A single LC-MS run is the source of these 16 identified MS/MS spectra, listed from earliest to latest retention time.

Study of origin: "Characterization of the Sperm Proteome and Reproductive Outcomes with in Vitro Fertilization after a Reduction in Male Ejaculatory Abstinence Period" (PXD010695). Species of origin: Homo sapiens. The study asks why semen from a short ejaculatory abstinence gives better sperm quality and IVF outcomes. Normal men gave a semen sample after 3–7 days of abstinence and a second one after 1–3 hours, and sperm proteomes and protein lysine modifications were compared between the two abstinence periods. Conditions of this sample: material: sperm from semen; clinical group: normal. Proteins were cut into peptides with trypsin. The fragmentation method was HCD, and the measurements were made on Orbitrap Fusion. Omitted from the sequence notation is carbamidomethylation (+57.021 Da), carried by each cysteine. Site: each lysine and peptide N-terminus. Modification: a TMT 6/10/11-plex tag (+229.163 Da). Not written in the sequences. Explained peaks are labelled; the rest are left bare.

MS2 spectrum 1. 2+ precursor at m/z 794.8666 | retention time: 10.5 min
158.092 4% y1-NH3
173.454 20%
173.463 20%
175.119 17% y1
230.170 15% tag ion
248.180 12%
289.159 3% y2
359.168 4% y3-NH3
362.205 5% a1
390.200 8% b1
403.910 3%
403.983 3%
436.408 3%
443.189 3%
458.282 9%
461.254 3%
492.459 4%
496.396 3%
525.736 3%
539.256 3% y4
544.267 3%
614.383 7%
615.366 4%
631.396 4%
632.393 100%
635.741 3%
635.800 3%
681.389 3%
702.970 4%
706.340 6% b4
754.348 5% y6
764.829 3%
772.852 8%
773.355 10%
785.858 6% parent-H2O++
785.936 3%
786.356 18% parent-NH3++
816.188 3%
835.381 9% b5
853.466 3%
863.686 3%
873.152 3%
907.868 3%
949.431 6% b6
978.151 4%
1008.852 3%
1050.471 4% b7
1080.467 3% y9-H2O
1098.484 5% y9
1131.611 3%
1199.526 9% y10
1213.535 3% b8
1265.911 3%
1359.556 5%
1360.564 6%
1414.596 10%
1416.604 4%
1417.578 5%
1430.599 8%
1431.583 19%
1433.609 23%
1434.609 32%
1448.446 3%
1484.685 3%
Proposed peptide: CTTNENTYSNR (99%)

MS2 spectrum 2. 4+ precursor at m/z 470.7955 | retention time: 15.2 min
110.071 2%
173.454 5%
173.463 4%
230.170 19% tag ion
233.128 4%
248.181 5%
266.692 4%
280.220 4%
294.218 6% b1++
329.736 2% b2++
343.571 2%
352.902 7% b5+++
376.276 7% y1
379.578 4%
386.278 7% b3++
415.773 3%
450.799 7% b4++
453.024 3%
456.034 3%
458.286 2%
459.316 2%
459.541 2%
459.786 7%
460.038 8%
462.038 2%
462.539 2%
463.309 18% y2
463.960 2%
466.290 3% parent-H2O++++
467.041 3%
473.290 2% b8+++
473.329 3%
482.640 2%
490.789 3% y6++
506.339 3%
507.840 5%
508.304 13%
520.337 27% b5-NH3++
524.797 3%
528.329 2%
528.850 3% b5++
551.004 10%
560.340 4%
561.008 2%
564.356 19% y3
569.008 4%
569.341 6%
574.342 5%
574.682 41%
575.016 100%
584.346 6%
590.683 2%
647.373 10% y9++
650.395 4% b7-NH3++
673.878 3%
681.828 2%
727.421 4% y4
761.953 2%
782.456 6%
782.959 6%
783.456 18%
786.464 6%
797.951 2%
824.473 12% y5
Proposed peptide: KALERPYTSK (99%)

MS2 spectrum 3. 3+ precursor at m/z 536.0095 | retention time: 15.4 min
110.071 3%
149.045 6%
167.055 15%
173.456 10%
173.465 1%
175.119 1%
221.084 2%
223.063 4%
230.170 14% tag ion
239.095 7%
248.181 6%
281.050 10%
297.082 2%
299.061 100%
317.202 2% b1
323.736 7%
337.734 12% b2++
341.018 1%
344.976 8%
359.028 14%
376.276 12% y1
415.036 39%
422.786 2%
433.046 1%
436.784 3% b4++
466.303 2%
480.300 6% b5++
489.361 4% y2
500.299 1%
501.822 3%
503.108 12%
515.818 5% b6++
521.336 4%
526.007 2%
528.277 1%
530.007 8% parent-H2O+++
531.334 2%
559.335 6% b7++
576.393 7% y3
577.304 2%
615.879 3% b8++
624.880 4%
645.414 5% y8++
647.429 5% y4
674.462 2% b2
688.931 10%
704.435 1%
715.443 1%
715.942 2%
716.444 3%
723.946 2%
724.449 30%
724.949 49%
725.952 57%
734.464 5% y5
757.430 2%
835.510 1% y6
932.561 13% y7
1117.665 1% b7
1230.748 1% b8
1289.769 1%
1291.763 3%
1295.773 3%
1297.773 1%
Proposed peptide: SKPTSASLK (99%)

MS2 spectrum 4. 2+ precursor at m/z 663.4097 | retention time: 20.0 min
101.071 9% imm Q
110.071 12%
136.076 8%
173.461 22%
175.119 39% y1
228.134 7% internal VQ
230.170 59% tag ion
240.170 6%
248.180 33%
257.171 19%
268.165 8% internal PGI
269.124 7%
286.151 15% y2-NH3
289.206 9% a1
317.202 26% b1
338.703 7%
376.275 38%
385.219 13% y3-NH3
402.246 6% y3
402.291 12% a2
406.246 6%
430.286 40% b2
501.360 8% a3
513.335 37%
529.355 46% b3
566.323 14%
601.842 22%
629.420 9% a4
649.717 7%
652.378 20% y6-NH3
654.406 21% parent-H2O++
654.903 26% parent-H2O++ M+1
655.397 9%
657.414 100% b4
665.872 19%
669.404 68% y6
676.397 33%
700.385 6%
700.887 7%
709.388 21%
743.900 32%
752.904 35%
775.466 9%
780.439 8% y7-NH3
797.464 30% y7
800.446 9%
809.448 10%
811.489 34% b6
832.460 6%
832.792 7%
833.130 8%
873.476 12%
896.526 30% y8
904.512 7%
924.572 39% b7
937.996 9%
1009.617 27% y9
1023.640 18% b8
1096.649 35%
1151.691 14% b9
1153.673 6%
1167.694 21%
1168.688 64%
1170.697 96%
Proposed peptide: SLVQPGIVQR (99%)

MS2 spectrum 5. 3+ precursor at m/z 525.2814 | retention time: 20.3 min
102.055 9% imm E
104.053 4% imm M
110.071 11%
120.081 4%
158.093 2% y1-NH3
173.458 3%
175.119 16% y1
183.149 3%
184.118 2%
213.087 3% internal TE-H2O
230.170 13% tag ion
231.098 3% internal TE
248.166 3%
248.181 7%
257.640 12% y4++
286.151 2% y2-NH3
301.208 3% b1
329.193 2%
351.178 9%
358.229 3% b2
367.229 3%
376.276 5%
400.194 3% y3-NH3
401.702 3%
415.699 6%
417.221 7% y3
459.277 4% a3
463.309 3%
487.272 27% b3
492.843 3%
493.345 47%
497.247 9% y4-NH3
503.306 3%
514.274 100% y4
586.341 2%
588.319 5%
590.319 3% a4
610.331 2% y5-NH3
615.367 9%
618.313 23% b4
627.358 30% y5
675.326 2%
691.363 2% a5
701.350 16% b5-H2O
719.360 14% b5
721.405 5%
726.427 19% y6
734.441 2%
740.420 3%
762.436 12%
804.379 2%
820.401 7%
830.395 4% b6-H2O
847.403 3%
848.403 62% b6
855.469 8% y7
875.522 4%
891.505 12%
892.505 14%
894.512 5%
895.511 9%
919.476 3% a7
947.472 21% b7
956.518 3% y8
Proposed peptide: AGEMTEVLPNQR (99%)

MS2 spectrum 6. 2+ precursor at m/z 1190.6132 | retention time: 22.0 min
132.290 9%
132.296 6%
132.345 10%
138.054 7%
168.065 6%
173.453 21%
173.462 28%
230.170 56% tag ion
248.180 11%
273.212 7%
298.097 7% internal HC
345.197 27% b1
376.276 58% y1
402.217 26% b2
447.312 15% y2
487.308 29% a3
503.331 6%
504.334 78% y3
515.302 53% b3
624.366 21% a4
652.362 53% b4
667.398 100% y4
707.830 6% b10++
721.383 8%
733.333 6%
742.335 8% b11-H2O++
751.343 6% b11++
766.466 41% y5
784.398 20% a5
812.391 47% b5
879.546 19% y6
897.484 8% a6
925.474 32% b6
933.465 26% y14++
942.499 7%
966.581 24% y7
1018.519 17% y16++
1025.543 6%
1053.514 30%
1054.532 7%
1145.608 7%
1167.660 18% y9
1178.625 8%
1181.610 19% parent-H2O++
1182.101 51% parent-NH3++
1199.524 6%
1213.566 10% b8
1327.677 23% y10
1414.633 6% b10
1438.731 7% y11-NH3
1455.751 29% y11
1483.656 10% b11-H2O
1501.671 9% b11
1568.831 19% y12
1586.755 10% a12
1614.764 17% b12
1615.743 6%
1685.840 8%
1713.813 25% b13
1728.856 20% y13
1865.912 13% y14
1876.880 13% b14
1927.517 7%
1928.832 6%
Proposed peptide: DGIHCLQCNSSLVYGAK (99%)

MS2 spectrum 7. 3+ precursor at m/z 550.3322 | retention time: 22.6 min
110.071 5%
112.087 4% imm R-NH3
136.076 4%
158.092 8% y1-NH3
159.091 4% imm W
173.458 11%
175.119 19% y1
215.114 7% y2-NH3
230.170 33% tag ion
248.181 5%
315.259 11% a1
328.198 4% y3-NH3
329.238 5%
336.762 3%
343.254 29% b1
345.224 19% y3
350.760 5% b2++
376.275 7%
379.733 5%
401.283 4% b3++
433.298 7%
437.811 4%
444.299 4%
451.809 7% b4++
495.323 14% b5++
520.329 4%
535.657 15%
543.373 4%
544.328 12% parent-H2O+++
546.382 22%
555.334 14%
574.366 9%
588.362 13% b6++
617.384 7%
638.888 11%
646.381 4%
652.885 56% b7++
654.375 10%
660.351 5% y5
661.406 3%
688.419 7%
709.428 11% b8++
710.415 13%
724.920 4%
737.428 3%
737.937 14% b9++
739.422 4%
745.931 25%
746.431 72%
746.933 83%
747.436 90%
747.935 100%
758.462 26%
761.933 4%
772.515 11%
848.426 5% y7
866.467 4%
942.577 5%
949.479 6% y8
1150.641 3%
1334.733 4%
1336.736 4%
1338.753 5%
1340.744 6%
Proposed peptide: LKTTSWELGR (99%)

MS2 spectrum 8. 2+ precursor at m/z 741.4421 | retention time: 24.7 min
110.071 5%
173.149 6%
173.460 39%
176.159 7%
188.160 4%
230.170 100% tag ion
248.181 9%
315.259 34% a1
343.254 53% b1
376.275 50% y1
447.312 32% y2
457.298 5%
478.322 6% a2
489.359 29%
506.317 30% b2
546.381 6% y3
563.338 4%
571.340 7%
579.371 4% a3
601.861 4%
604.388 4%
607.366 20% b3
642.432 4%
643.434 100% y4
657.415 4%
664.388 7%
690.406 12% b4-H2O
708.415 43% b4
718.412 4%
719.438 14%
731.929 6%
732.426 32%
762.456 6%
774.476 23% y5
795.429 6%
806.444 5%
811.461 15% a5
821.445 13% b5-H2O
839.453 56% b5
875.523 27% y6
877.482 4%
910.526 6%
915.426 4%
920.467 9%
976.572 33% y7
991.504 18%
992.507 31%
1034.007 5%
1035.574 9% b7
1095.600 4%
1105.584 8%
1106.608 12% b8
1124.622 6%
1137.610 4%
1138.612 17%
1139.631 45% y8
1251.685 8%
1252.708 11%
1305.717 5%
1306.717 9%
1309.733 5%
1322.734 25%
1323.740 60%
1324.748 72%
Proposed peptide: LYTTMPVAK (99%)
Another precursor seems to contribute: INNFSADIK (2+, m/z 740.43): b2 457.30, y2 489.36, b3 571.34, y3 604.39, b4 718.41, y5 762.46, b7 991.50, y8 1137.61

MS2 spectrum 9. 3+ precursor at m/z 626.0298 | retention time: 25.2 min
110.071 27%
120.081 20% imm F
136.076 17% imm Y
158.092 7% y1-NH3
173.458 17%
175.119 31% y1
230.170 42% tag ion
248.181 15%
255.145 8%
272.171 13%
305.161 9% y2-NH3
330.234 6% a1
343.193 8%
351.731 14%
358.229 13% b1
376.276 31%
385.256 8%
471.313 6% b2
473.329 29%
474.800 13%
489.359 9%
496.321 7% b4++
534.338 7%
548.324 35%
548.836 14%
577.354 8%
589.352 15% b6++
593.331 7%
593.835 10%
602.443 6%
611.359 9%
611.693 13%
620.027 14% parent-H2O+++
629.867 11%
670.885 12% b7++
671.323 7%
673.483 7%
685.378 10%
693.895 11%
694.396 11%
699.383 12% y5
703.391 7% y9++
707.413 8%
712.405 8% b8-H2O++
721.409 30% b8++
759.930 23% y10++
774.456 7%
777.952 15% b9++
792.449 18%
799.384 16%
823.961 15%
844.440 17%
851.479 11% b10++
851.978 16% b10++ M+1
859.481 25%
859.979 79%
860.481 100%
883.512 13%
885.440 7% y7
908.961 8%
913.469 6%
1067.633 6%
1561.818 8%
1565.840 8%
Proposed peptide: QLYKGEYTIFR (99%)

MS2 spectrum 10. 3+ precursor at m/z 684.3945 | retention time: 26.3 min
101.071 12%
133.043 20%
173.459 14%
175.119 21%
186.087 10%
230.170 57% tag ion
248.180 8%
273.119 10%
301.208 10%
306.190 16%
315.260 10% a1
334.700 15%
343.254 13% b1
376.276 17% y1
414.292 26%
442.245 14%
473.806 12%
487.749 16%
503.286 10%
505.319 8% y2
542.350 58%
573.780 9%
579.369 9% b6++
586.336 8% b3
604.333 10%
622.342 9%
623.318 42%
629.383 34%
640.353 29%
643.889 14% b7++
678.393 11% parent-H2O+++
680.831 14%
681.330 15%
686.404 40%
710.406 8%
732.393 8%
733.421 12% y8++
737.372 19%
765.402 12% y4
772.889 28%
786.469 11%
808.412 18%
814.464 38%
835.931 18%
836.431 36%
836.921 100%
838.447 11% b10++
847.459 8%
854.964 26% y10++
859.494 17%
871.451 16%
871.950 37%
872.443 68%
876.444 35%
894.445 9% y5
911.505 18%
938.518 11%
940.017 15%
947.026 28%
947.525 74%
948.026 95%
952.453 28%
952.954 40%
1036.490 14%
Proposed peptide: INETLKEMEEK (90%)

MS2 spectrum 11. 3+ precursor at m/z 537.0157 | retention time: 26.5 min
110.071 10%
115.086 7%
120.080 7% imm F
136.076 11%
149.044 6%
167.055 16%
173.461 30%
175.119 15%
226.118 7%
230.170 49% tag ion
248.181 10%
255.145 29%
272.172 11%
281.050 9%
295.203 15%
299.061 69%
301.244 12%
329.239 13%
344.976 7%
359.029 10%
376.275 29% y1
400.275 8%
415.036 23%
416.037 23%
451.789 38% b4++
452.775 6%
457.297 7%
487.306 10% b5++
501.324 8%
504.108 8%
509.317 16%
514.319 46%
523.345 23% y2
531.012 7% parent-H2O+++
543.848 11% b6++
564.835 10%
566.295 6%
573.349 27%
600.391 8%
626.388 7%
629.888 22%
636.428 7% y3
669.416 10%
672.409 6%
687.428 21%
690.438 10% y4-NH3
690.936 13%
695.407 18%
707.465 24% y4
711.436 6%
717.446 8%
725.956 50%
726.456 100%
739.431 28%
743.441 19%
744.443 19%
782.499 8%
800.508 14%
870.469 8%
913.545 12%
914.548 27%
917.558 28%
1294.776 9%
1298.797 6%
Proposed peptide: SLKDALFK (90%)
Another precursor seems to contribute: VATVSLPR (2+, m/z 536.34): y1 175.12, y2 272.17, b2 400.28, b3 501.32, b4 600.39, b5 687.43, y7 743.44, b6 800.51

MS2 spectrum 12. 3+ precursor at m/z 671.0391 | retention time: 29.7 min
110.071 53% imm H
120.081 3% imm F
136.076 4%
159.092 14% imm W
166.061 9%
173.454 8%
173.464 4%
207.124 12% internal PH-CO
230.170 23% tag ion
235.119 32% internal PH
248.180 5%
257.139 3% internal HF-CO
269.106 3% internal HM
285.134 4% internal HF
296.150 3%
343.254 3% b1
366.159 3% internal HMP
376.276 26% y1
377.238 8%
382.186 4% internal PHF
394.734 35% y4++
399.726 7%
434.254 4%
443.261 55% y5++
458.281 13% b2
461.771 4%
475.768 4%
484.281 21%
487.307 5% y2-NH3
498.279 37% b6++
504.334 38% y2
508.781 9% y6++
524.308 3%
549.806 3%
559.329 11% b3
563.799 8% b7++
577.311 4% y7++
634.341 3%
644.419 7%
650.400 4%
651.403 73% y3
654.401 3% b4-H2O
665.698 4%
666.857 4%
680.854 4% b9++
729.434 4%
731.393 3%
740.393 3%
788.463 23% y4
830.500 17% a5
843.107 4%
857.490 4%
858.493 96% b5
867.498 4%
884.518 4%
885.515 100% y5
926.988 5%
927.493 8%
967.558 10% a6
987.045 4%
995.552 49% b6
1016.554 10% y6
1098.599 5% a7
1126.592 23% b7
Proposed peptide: LDTLWHMPHFQK (99%)

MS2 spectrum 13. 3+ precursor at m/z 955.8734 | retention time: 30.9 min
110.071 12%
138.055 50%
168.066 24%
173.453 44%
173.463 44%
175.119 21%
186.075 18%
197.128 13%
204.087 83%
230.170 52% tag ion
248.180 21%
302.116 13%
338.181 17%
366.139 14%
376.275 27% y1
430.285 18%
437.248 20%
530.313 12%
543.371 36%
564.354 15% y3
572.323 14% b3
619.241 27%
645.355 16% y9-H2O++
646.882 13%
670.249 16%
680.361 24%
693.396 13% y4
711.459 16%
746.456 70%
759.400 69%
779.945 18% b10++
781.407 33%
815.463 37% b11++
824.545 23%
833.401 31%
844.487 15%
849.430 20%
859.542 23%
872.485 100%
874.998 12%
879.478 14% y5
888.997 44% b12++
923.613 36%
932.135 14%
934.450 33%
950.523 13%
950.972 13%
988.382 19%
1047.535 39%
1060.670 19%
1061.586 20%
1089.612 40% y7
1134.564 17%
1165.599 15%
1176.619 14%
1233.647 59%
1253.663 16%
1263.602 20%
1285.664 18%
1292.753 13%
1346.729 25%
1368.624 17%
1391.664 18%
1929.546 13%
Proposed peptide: VQDQTGKETLAFPLWESTK (90%)

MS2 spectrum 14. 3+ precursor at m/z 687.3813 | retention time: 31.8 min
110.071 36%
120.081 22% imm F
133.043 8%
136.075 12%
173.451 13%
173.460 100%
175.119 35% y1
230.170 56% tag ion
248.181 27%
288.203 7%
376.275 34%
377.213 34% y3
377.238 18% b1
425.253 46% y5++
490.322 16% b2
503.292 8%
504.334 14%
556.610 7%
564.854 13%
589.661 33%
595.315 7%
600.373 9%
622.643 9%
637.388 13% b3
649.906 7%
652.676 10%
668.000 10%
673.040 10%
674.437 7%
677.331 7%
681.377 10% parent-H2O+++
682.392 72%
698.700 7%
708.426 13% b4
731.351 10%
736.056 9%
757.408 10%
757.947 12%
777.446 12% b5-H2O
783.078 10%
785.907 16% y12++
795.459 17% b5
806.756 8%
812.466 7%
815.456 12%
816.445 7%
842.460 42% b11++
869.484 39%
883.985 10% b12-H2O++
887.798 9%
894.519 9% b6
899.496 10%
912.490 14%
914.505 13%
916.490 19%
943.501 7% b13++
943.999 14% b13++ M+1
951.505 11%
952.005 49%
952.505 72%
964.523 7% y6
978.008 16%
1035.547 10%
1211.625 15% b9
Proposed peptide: FLFASVMADKDTTR (99%)

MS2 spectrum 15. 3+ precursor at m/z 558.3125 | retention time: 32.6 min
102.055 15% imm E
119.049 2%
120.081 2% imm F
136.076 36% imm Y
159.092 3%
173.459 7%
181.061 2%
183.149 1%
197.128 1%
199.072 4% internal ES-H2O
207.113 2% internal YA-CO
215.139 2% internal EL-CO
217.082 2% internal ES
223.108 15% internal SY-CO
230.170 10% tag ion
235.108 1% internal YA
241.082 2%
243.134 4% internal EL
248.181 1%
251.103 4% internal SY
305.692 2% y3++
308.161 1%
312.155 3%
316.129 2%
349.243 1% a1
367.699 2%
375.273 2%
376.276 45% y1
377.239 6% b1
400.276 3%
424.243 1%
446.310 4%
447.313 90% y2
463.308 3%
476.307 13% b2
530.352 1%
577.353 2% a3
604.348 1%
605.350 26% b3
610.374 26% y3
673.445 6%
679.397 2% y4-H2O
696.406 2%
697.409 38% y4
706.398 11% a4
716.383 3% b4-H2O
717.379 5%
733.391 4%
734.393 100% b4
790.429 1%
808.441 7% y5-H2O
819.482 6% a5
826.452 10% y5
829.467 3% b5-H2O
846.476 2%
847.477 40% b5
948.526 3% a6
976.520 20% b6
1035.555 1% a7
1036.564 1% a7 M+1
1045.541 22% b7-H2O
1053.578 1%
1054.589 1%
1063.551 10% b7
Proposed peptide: FVEELESYAK (99%)

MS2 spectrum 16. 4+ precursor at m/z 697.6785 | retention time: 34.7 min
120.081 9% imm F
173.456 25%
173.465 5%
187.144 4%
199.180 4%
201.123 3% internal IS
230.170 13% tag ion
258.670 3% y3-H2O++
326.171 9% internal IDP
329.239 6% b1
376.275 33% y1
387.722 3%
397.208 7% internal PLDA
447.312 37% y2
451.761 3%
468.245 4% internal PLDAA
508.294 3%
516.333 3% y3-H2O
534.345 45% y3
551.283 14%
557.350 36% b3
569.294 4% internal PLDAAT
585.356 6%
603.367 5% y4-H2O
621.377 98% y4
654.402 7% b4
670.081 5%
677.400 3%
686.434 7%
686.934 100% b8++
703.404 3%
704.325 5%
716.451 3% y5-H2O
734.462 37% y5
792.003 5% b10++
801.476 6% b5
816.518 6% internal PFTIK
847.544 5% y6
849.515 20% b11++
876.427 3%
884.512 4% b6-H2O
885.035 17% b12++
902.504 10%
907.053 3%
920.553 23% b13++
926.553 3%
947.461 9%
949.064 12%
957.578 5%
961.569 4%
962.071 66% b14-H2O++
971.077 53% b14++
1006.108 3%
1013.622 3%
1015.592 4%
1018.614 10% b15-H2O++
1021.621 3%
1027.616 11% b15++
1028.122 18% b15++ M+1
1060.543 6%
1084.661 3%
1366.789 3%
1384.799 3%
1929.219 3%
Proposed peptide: VIDPFTIKPLDAATIISSAK (99%)